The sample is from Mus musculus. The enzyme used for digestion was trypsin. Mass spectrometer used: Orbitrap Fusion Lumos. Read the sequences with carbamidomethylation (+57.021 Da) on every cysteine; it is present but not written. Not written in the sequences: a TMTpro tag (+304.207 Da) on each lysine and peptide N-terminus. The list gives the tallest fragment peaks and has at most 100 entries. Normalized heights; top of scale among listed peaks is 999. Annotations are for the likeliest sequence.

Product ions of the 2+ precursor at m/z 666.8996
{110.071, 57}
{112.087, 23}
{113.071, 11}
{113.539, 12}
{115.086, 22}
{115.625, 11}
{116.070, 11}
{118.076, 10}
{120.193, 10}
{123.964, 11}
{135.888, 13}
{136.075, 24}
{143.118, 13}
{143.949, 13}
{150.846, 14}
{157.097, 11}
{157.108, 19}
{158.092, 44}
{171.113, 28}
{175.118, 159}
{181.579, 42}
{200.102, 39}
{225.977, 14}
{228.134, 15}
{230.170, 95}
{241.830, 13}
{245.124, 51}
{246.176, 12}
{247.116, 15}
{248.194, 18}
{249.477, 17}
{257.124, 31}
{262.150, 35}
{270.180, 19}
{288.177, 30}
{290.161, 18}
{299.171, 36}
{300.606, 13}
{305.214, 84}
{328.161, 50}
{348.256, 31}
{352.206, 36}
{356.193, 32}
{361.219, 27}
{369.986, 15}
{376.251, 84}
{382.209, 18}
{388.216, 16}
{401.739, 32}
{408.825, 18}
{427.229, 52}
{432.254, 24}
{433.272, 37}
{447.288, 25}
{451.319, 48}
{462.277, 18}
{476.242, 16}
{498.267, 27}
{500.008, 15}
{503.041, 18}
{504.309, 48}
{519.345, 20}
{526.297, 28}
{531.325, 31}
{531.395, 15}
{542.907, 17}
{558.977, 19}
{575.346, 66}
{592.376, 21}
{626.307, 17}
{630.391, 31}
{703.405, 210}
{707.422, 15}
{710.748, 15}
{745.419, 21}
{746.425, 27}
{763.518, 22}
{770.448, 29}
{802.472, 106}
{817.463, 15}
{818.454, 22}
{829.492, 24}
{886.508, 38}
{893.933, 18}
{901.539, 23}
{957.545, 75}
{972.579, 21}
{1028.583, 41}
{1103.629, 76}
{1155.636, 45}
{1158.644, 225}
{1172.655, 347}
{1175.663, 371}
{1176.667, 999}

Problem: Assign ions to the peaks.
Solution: 175.118 -> y1, 262.150 -> y2, 361.219 -> y3, 432.254 -> y4, 531.325 -> y5, 630.391 -> y6, 829.492 -> y8, 886.508 -> y9, 957.545 -> y10, 376.251 -> b1, 447.288 -> b2, 504.309 -> b3, 575.346 -> b4, 703.405 -> b5, 802.472 -> b6, 901.539 -> b7, 972.579 -> b8, 157.108 -> y1-H2O, 158.092 -> y1-NH3, 245.124 -> y2-NH3, 348.256 -> a1, 200.102 -> int(AGA), 257.124 -> int(GAQ), 270.180 -> int(VVA), 299.171 -> int(AQV), 328.161 -> int(AGAQ), 356.193 -> int(GAQV), 112.087 -> imm. R-NH3, 305.214 -> whole tag

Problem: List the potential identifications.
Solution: AAGAQVVAVSR 0.99